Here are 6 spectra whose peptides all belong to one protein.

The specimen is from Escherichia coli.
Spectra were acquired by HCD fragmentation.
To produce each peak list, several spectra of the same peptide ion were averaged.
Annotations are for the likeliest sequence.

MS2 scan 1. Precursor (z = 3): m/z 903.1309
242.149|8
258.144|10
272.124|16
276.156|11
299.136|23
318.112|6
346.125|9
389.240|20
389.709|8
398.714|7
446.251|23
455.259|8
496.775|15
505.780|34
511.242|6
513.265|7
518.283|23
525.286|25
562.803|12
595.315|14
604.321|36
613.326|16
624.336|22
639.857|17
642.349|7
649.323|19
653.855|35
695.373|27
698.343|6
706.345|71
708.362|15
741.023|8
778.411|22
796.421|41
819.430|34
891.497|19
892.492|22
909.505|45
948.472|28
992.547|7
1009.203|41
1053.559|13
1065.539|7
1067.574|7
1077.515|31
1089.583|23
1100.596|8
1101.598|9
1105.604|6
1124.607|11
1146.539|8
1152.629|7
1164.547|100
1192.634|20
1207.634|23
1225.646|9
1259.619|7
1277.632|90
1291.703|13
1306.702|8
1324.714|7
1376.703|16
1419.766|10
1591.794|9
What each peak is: y2 +EK (276.156), y3 +L (389.240), y4 +E (518.283), y5 +M (649.323), y6 +G (706.345), y7 +I (819.430), y8 +E (948.472), y9 +E (1077.515), y10 +S (1164.547), y11 +I (1277.632), y12 +V (1376.703), y15 +GGT (1591.794), y2-18 (258.144), y10-18 (1146.539), y11-18 (1259.619), b6-64 (624.336), LQ internal (242.149), GME internal (318.112), SEE internal (346.125)
ID: AM[Oxidation]LQDIA[Trimethyl]TLTGGTVISEEIGMELEK (prob. 0.99)

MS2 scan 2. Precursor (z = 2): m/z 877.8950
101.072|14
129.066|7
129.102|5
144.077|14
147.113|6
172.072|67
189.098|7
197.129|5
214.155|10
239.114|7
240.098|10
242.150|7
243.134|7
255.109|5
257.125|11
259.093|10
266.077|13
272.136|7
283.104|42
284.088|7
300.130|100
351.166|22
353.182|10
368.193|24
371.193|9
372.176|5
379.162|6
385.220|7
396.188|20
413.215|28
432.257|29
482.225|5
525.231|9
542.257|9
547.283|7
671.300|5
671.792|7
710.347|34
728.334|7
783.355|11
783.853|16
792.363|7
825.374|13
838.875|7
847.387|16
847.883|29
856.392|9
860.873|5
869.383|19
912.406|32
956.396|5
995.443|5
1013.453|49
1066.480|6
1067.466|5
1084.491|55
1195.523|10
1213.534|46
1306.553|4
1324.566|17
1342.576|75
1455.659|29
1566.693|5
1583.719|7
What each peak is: y1 +K (147.113), y3 +RE (432.257), y4 +D (547.283), y5 +Y (710.347), y6 +D (825.374), y7 +S (912.406), y8 +T (1013.453), y9 +A (1084.491), y10 +E (1213.534), y11 +E (1342.576), y11^2 (671.792), y12 +I (1455.659), y12^2 (728.334), y13 +Q (1583.719), y13^2 (792.363), b1 +[Carbamyl]-Q (172.072), b2 +Q (300.130), b3 +I (413.215), b4 +E (542.257), b5 +E (671.300), y1-18 (129.102), y8-18 (995.443), y9-18 (1066.480), y9-17 (1067.466), y10-18 (1195.523), y11-18 (1324.566), y13-17 (1566.693), y13-18^2 (783.355), y13-17^2 (783.853), b2-17 (283.104), b3-17 (396.188), b4-17 (525.231), a1 (144.077), a2 (272.136), a3 (385.220), p-17^2 (869.383), QI-28 internal (214.155), QI internal (242.150), IE internal (243.134), EE internal (259.093), QIE-18 internal (353.182), QIE internal (371.193), IEE internal (372.176), imm(Q) (101.072)
ID: [Carbamyl]-QQIEEATSDYDREK (prob. 0.99)

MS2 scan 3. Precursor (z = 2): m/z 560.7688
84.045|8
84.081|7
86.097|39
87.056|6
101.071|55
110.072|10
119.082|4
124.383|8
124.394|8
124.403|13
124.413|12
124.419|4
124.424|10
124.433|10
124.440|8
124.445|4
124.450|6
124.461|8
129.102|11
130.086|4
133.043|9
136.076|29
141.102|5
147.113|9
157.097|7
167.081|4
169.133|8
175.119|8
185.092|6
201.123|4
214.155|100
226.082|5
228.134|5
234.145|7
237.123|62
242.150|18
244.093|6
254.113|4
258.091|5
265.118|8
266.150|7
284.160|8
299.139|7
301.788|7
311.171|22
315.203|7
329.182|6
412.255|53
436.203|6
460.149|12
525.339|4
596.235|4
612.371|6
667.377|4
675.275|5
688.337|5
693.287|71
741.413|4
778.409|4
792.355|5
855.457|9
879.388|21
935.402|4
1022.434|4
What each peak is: y1 +K (147.113), y2 +S (234.145), y4 +SD (436.203), y5 +C[Carbamidomethyl] (596.235), y6 +P (693.287), y7 +V (792.355), y8 +S (879.388), b2 +[Carbamidomethyl]-AL (242.150), b3 +S (329.182), y1-18 (129.102), y1-17 (130.086), y6-18 (675.275), b3-18 (311.171), a1 (101.071), a2 (214.155), LS internal (201.123), PC[Carbamidomethyl] internal (258.091), SVP-18 internal (266.150), SVP internal (284.160), PC[Carbamidomethyl]SD internal (460.149), imm(K-17) (84.081), imm(L/I) (86.097), imm(C(cam)) (133.043)
ID: [Carbamidomethyl]-ALSVPC[Carbamidomethyl]SDSK (prob. 0.99)

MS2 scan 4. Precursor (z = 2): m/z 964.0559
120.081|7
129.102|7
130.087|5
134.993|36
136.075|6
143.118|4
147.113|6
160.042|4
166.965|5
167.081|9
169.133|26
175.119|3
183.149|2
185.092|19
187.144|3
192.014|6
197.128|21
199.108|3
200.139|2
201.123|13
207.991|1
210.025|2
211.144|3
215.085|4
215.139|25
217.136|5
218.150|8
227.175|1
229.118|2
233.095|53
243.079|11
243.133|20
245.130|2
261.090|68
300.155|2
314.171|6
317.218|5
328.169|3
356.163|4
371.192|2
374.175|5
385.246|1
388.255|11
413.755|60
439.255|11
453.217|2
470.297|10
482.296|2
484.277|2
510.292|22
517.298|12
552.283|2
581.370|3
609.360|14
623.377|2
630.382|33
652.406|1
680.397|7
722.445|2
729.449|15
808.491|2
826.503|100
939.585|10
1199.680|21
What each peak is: y1 +K (147.113), y2 +A (218.150), y3 +V (317.218), y4 +A (388.255), y5 +E (517.298), y6 +L (630.382), y7 +V (729.449), y8 +P (826.503), y8^2 (413.755), y9 +L (939.585), y9^2 (470.297), y1-18 (129.102), y1-17 (130.087), y2-18 (200.139), y2-17 (201.123), y8-18 (808.491), EAV internal (300.155), LEA internal (314.171), EAVA internal (371.192), PVLE internal (439.255), PVLEA internal (510.292), PVLEAV internal (609.360)
ID: KISNIREM[Oxidation]LPVLEAVAK (prob. 0.99)

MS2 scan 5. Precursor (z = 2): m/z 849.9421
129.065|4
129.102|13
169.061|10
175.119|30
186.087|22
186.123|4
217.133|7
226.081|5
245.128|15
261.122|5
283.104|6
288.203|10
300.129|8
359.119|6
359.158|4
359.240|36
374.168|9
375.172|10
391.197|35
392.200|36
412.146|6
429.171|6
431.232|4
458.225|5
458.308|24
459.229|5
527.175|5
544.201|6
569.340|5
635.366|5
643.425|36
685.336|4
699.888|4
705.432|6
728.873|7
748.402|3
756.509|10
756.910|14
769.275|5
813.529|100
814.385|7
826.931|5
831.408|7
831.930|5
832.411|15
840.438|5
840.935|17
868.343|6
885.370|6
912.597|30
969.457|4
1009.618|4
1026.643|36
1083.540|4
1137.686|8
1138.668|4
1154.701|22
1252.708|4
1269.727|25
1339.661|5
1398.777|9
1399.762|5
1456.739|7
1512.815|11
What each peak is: y1 +R (175.119), y2 +L (288.203), y3 +A (359.240), y4 +V (458.308), y12 (1399.762), b2 +GQ (186.087), b3 +N (300.129), b4 +E (429.171), b5 +D (544.201), b8 +QNV (885.370), y11-18 (1252.708), y13-18^2 (748.402), b2-17 (169.061), b3-17 (283.104), b4-17 (412.146), b5-17 (527.175), b7-17 (769.275), b8-17 (868.343), p-18^2 (840.935), NED internal (359.119)
ID: GQNEDQNVGIK[Carboxymethyl]VALR (prob. 0.99)

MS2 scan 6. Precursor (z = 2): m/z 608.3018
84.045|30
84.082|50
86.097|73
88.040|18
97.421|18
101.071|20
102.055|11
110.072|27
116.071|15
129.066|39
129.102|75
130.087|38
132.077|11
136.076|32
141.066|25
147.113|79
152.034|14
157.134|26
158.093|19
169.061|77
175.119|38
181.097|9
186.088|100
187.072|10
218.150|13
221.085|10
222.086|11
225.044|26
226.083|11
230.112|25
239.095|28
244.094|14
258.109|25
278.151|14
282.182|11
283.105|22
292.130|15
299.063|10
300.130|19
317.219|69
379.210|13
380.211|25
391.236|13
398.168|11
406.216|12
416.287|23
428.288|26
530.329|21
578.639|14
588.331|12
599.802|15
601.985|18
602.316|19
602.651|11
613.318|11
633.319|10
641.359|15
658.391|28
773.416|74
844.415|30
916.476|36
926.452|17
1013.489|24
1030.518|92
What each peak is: y1 +K (147.113), y3 +GI (317.219), y4 +V (416.287), y5 +N (530.329), y6 +Q (658.391), y7 +D (773.416), y8 +E[Methyl] (916.476), y9 +N (1030.518), b2 +GQ (186.088), b3 +N (300.130), y1-18 (129.102), y1-17 (130.087), y6-17 (641.359), y9-17 (1013.489), b2-17 (169.061), b3-17 (283.105), a2 (158.093), NE[Methyl]-28 internal (230.112), DQ internal (244.094), NE[Methyl] internal (258.109), imm(Q-17) (84.045), imm(K-17) (84.082), imm(L/I) (86.097), imm(D) (88.040), imm(Q) (101.071)
ID: GQNE[Methyl]DQNVGIK (prob. 0.98)

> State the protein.
Chaperonin GroEL (groEL, P0A6F5).

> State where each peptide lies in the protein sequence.
ALSVPCSDSK (133-142), KISNIREMLPVLEAVAK (226-242), AMLQDIATLTGGTVISEEIGMELEK (287-311), QQIEEATSDYDREK (351-364), GQNEDQNVGIK (431-441), GQNEDQNVGIKVALR (431-445).

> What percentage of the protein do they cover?
Covered: 81 of 548 residues = 15%.